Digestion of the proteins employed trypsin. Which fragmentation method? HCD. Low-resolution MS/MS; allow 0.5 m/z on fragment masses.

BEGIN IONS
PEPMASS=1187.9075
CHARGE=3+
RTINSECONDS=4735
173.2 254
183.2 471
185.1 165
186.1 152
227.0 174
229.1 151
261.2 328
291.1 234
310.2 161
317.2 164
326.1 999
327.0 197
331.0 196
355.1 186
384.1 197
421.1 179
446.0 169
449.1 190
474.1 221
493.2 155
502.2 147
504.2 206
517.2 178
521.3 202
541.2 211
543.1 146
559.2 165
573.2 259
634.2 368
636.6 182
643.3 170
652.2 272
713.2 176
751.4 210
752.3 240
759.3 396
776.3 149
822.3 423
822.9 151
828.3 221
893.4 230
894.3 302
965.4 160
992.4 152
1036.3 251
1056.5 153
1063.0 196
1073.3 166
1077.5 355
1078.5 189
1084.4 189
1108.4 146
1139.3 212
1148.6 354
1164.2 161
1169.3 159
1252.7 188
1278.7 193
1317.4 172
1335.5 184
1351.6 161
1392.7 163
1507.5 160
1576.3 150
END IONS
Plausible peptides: {"SIPLDPIAGYKEPAC(+57.02)DDPDTEQAALAAVDYINK isolated at M+1": 0.70, "SIPLDPIAGYKEPAC(+57.02)DDPDTEQ(+0.98)AALAAVDYINK": 0.15}
Deamidation and a 13C precursor both add about 1 Da.
Observed mass: 3560.701 Da (M+1 peak)
What each peak is under the best match: a2 = 173.2, b2-18 = 183.2, y2 = 261.2, y5-18 or b12-18^2 = 634.2, y5 = 652.2, y6 = 751.4, y7 = 822.3, y8 = 893.4, y10 = 1077.5, y21^2 = 1139.3, y11 = 1148.6